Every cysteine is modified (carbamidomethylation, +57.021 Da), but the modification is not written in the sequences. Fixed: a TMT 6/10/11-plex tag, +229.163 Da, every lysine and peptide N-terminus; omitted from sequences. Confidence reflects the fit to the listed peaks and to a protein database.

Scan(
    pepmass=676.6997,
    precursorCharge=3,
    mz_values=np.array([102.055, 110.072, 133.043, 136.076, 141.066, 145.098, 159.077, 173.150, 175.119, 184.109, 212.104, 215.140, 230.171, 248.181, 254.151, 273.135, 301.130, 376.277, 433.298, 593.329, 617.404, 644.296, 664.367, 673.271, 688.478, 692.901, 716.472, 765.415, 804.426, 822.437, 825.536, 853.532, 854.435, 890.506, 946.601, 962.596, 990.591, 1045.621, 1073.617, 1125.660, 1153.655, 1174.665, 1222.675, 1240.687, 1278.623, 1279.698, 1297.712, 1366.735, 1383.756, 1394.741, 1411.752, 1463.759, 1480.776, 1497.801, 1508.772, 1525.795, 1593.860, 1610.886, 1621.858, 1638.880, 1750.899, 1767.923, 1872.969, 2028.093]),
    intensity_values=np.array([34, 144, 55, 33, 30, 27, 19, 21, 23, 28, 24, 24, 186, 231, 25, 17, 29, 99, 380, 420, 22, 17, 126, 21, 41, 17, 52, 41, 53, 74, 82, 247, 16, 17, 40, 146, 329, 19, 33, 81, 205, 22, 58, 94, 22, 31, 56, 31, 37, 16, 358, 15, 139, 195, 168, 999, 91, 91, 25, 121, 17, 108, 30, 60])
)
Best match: NKWGETPLHTACR
How sure: 0.90
Elemental formula: C83[13C]8H144N24[15N]2O24S | Share of listed intensity explained: 10% | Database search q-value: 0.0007 | Measured neutral mass: 2027.077 Da
Explained peaks: imm. E = 102.055, imm. H = 110.072, imm. C(cam) = 133.043, y1 = 175.119, intact tag = 230.171, y5 = 644.296, b8++ = 692.901, y7 = 854.435, a5 = 1045.621, b5 = 1073.617, b6 = 1174.665, prec = 2028.093

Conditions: The origin of the sample is Homo sapiens. Recorded for this sample: strain: iPSC line with NKX2-1 GFP and SFTPC tdTomato reporters; material: iPSC-derived alveolar epithelial type 2 cells; genotype: doxycycline-inducible KRAS G12D in AAVS1; extract: whole proteome; tmt mix: doxycycline vs vehicle. Cleavage enzyme: trypsin. Recorded on Q Exactive HF-X. Charge deconvolution was applied to those fragments whose charge was readable.